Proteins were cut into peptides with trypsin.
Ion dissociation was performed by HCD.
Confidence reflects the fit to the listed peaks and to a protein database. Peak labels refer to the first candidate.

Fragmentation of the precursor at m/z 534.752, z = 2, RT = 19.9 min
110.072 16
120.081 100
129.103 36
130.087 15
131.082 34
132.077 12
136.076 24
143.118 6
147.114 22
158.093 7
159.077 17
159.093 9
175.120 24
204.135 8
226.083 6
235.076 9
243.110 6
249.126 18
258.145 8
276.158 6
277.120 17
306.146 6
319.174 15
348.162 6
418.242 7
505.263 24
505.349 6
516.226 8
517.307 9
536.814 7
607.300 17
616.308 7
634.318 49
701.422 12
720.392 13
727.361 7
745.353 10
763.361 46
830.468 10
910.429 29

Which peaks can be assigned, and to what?
- 175.120: y1 +R
- 319.174: y3 +GS
- 418.242: y4 +V
- 634.318: y6 +ES
- 763.361: y7 +E
- 910.429: y8 +F
- 159.077: b2 +SA
- 306.146: b3 +F
- 158.093: y1-NH3
- 616.308: y6-H2O
- 745.353: y7-H2O
- 131.082: a2
- 249.126: internal-FE-CO
- 277.120: internal-FE
- 120.081: imm. F

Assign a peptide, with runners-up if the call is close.
1. SAFEESVGSR, probability 99%

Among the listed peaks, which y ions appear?
y1, y3, y4, y6, y7 and y8.